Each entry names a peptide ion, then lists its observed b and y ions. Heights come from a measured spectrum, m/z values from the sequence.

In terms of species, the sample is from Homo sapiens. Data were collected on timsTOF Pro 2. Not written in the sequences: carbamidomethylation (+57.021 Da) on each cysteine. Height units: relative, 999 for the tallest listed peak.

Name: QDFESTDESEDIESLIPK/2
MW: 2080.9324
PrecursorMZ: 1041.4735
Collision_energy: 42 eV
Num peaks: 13
470.33 999 y4
520.20 949 b4
557.37 624 y5
607.24 774 b5
686.41 662 y6
708.28 500 b6
823.31 275 b7
952.35 824 b8
1043.56 450 y9
1130.59 549 y10
1259.64 450 y11
1475.71 325 y13
1525.58 562 b13

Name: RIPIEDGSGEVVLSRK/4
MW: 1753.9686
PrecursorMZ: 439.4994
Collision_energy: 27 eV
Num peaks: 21
367.25 317 b3
390.25 403 y3
444.27 411 y8^2
480.33 370 b4
487.79 415 y9^2
503.33 428 y4
516.30 214 y10^2
573.81 530 y11^2
577.30 210 b11^2
602.40 999 y5
609.37 411 b5
638.33 238 y12^2
701.47 498 y6
724.40 337 b6
781.42 210 b7
830.51 189 y7
887.53 103 y8
925.47 259 b9
974.56 243 y9
1031.58 111 y10
1146.61 140 y11

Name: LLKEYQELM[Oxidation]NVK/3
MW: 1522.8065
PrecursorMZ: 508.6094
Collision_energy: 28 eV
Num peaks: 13
360.22 691 y3
507.26 812 y4
620.34 607 y5
647.38 523 b5
649.33 523 y10^2
689.36 196 b11^2
705.87 691 y11^2
749.39 999 y6
775.43 980 b6
877.44 532 y7
904.48 560 b7
1040.51 607 y8
1169.55 290 y9

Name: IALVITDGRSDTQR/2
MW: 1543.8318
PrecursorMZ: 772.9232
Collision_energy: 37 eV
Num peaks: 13
397.28 500 b4
404.23 999 y3
510.36 229 b5
606.28 489 y5
611.41 229 b6
726.44 270 b7
762.39 989 y6
819.41 541 y7
934.43 552 y8
1035.48 312 y9
1141.62 135 b11
1148.57 281 y10
1370.73 406 b13

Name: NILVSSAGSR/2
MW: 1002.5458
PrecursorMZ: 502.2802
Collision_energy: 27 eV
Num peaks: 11
228.13 157 b2
262.15 187 y2
319.17 204 y3
341.22 261 b3
390.21 143 y4
440.29 146 b4
477.24 91 y5
564.27 605 y6
663.34 451 y7
776.43 999 y8
889.51 151 y9

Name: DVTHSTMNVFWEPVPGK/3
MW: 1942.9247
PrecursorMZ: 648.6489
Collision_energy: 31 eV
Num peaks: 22
301.19 819 y3
400.26 615 y4
443.69 999 b8^2
453.21 704 b4
497.31 794 y5
566.76 756 b10^2
626.35 948 y6
641.29 551 b6
724.32 512 b12^2
746.37 717 y13^2
772.33 384 b7
772.85 807 b13^2
812.43 448 y7
822.38 819 b14^2
865.42 602 y15^2
886.37 602 b8
899.42 909 b16^2
914.96 794 y16^2
959.50 500 y8
985.44 307 b9
1132.51 730 b10
1318.59 589 b11

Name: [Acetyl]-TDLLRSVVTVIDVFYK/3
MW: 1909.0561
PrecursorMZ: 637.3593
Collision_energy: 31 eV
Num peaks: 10
671.34 636 y5
727.42 885 b13^2
769.95 999 y13^2
784.42 659 y6
826.49 863 y14^2
827.46 681 b7
883.49 114 y7
926.53 318 b8
984.54 613 y8
1027.58 307 b9

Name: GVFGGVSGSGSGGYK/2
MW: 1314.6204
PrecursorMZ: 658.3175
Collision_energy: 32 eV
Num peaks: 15
361.19 619 b4
367.20 444 y3
418.21 587 b5
424.22 864 y4
517.28 714 b6
568.27 809 y6
604.31 404 b7
655.30 753 y7
712.33 999 y8
748.36 563 b9
799.36 785 y9
898.43 412 y10
955.45 468 y11
1012.47 912 y12
1159.54 222 y13

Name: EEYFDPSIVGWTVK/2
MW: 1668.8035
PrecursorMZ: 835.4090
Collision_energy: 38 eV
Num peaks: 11
259.09 793 b2
422.16 630 b3
590.33 391 y5
684.25 793 b5
689.40 521 y6
868.34 141 b7
889.51 999 y8
986.57 521 y9
1101.59 109 y10
1248.66 662 y11
1411.73 456 y12

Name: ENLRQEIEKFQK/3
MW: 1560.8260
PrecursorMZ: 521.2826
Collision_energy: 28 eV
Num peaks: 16
396.73 556 y6^2
422.24 308 y3
550.33 383 y4
603.34 683 y9^2
641.34 330 b5
644.34 503 b10^2
659.88 443 y10^2
679.38 511 y5
708.37 571 b11^2
716.90 999 y11^2
770.38 556 b6
792.46 218 y6
883.46 158 b7
1012.51 376 b8
1049.56 240 y8
1287.67 68 b10